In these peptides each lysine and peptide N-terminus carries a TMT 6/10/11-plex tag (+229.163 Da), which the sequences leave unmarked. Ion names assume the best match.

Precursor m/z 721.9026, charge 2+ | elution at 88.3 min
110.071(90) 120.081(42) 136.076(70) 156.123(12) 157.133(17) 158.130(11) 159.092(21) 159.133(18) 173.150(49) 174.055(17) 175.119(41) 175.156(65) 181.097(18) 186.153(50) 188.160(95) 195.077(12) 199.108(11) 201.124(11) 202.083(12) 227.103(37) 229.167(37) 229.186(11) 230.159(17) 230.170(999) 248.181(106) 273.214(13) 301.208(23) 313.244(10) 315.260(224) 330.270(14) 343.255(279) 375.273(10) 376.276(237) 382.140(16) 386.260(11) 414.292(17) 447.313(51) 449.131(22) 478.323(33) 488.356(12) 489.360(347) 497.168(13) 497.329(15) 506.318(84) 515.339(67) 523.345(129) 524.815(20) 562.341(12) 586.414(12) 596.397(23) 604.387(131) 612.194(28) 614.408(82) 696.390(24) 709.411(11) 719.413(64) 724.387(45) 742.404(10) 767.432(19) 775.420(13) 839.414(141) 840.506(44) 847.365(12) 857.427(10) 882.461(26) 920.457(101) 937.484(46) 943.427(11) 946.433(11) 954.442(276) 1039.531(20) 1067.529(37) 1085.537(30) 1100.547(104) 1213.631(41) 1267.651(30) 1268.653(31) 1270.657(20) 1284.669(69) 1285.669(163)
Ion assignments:
| m/z | ion |
|---|---|
| 376.276 | y1 +K |
| 489.360 | y2 +L |
| 604.387 | y3 +D |
| 719.413 | y4 +D |
| 937.484 | y5 +W[Dioxidation] |
| 1100.547 | y6 +Y |
| 343.255 | b1 +L |
| 506.318 | b2 +Y |
| 724.387 | b3 +W[Dioxidation] |
| 839.414 | b4 +D |
| 954.442 | b5 +D |
| 1067.529 | b6 +L |
| 920.457 | y5-NH3 |
| 315.260 | a1 |
| 478.323 | a2 |
| 696.390 | a3 |
| 1039.531 | a6 |
| 382.140 | int. YW[Dioxidation] |
| 449.131 | int. W[Dioxidation]DD |
| 497.168 | int. YW[Dioxidation]D |
| 612.194 | int. YW[Dioxidation]DD |
| 136.076 | imm. Y |
| 159.092 | imm. W |
| 230.170 | whole tag |
Proposed sequence: LYW[Dioxidation]DDLK (probable, 90%)
Chemical formula: C62[13C]8H105N11[15N]2O19; Precursor error: +3.3 ppm; Intensity explained: 64%; Bonds covered: 6 of 6; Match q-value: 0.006; Organism: Homo sapiens; Measured neutral mass: 1441.791 Da

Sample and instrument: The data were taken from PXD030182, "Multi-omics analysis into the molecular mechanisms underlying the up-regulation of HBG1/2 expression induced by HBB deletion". The material is from Homo sapiens. FASP trypsin digestion, 6-plex TMT labelling, HPLC peptide fractionation, TiO2 phosphopeptide enrichment; nano-LC (EASY-nLC 1000) C18 gradient with formic acid/acetonitrile, Orbitrap Exploris 480, DDA top-15 HCD. Sample details: strain: HUDEP2; material: cells; mixed conditions: wild type and HBB knockout. The protease here was trypsin. Ions fragmented via HCD.